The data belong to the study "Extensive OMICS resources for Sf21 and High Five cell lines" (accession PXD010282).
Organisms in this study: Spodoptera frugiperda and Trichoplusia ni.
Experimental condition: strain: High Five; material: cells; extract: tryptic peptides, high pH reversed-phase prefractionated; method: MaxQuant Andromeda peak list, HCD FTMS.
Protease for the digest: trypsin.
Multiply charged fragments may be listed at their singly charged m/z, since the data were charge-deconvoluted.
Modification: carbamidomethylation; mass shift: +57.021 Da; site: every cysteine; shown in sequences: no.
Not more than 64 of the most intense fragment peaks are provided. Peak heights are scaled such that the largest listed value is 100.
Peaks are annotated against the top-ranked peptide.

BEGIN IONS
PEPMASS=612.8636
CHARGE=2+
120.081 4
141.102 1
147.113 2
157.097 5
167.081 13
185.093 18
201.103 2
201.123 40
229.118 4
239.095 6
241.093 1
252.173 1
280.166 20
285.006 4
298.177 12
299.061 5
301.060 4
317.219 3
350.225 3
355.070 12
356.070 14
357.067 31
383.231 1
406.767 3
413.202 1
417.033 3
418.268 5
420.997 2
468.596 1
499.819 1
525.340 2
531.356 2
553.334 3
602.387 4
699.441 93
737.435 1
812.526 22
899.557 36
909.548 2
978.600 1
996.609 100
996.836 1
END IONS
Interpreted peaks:
147.113 y1
317.219 y3
418.268 y4
531.356 y5
602.387 y6
699.441 y7
350.225 y7++
812.526 y8
406.767 y8++
899.557 y9
996.609 y10
229.118 b2
413.202 b4
978.600 y10-H2O
201.123 a2
298.177 a3
157.097 int. PS-CO
167.081 int. PS-H2O
185.093 int. PS
383.231 int. PALT
553.334 int. PALTGL
Best hit: DIPSLPALTGLK (0.99)
Mods: none
Explained intensity: 76%
Bond coverage: 9 of 11
From protein: X-ray repair cross-complementing protein 6-like (LOC113494785, A0A7E5VL89)
Protein positions: 564-575
Taxon: Trichoplusia ni
Precursor neutral mass: 1223.713 Da
Residues whose order the peaks leave open: D1-I2, G10-L11